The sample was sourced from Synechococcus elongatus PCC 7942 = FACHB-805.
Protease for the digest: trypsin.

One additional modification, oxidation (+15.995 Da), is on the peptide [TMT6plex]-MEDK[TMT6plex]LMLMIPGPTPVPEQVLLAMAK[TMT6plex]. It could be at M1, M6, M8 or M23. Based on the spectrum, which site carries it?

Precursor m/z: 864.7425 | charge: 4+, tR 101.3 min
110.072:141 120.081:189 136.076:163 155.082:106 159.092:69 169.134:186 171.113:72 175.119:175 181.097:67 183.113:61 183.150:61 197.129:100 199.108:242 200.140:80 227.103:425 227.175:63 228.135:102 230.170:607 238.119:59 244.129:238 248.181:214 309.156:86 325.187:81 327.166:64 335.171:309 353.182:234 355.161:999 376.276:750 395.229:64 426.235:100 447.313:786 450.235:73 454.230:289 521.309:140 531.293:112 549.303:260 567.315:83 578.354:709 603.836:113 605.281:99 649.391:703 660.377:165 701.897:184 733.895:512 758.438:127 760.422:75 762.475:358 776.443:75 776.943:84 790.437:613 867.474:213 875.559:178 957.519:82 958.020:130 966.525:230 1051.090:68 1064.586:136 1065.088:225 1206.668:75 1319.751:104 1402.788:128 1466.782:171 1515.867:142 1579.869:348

The position is M8, as in [TMT6plex]-MEDK[TMT6plex]LMLM[Oxidation]IPGPTPVPEQVLLAMAK[TMT6plex]. The signal assigned to b6++ at 603.836, b7++ at 660.377 and b7+ at 1319.751 is compatible with M8 and not with M6. Ion evidence (b6++ at 603.836, b7++ at 660.377 and b7+ at 1319.751) fits M8, not M1. Looking at y3+ at 578.354, y4+ at 649.391 and b9++ at 790.437, the match is with M8, not with M23.

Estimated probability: 99%
Matched peaks:
155.082,internal-PG
169.134,internal-PV-CO
171.113,internal-PT-CO
181.097,internal-PT-H2O
197.129,internal-PV
199.108,internal-PT
200.140,internal-QV-CO
227.103,internal-PE
227.175,internal-LL
228.135,internal-QV
230.170,tag ion
353.182,internal-PGPT
355.161,internal-PEQ
376.276,y1+
395.229,internal-PTPV
447.313,y2+
450.235,internal-PGPTP
454.230,internal-VPEQ
549.303,internal-PGPTPV
567.315,internal-PEQVL
578.354,y3+
603.836,b6++
605.281,b3+
649.391,y4+
660.377,b7++
733.895,b8++
762.475,y5+
790.437,b9++
867.474,b11++
875.559,y6+
957.519,b13-H2O++
958.020,b13-NH3++
966.525,b13++
1064.586,b15++
1065.088,b15++ M+1
1206.668,b6+
1319.751,b7+
1402.788,b8-CH4SO+
1466.782,b8+
1515.867,b9-CH4SO+
1579.869,b9+